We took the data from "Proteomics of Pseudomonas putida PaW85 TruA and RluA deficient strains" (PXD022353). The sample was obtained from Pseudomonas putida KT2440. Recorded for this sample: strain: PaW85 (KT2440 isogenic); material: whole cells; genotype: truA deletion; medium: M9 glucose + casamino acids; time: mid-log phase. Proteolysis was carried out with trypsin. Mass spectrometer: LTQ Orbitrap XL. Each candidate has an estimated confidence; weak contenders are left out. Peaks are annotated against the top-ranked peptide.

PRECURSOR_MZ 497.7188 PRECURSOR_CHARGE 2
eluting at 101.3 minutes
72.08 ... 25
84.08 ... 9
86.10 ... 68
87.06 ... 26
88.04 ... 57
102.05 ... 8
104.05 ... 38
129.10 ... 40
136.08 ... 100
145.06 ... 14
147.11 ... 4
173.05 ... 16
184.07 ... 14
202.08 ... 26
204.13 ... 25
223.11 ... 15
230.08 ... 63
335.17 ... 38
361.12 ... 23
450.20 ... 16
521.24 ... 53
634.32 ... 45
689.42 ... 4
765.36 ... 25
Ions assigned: [(84.08, "imm K-NH3"), (86.10, "imm L/I"), (87.06, "a(1)"), (88.04, "imm D"), (104.05, "imm M"), (129.10, "y(1)-H2O"), (147.11, "y(1)"), (202.08, "a(2)"), (204.13, "y(2)"), (230.08, "b(2)"), (335.17, "y(3)"), (361.12, "b(3)"), (450.20, "y(4)"), (521.24, "y(5)"), (634.32, "y(6)"), (765.36, "y(7)")]
Candidates:
1) NDMLADMGK (99%)
Calculated monoisotopic mass: 993.4260 Da; Precursor error: -2.9 ppm; Explained intensity: 74%; Cleavages seen: 7 of 8; From protein: Mannose/glucose ABC transporter, glucose-binding periplasmic protein (gtsA, Q88P38); Location: 349-357; Order not shown by the fragments: N1-D2